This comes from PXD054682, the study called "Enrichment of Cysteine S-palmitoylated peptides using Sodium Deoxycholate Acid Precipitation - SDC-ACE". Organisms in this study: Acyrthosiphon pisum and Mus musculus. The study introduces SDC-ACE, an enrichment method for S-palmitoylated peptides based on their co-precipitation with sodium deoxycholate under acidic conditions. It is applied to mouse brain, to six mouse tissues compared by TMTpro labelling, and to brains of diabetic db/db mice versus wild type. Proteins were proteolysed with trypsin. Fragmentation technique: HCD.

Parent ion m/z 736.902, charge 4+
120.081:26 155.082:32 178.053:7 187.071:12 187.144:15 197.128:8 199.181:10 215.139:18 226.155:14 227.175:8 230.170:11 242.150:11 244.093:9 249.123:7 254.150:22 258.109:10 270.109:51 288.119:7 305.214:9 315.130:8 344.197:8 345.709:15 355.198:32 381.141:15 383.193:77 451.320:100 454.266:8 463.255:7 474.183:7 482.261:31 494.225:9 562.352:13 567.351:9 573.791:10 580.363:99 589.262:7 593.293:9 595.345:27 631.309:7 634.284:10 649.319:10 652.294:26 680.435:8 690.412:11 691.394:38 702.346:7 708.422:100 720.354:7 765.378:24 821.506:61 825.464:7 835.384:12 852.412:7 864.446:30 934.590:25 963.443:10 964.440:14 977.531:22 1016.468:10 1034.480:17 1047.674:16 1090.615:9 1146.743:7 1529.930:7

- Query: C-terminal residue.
  The residue is lysine (K).

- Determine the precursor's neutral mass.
  It is 2943.579 Da, since (m/z − 1.00728) × 4 gives that value.

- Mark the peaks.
  451.32 [y(1) +K[TMTpro]], 580.36 [y(2) +E], 708.42 [y(3) +Q], 821.51 [y(4) +L], 934.59 [y(5) +L], 1047.67 [y(6) +L], 1146.74 [y(7) +V], 215.14 [b(2) +IT], 463.26 [b(4) +FT], 649.32 [b(6) +GE], 720.35 [b(7) +A], 835.38 [b(8) +D], 963.44 [b(9) +Q], 1034.48 [b(10) +A], 562.35 [y(2)-H2O], 690.41 [y(3)-H2O], 691.39 [y(3)-NH3], 345.71 [y(3)-H2O²⁺], 197.13 [b(2)-H2O], 344.20 [b(3)-H2O], 631.31 [b(6)-H2O], 702.35 [b(7)-H2O], 1016.47 [b(10)-H2O], 187.14 [a(2)], 155.08 [int. PG], 187.07 [int. GE], 199.18 [int. LL-CO], 227.18 [int. LL], 242.15 [int. LQ], 244.09 [int. DQ], 249.12 [int. TF], 254.15 [int. PGV], 258.11 [int. QE], 270.11 [int. PGD], 288.12 [int. TGE], 315.13 [int. ADQ], 383.19 [int. PGVE], 482.26 [int. PGDIV], 595.35 [int. PGDIVL], 120.08 [F immonium], 305.21 [intact tag]

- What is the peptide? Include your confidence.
  ITFTGEADQAPGVEPGDIVLLLQEK[TMTpro]
Confidence in the match: confident, 99%

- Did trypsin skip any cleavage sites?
  No, none.

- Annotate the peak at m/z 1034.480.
  That's b(10) at m/z 1034.480, in other words the first 10 residues (ITFTGEADQA), charge 1+.

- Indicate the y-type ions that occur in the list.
  y1, y2, y3, y4, y5, y6 and y7.

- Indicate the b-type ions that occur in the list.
  b2, b4, b6, b7, b8, b9 and b10.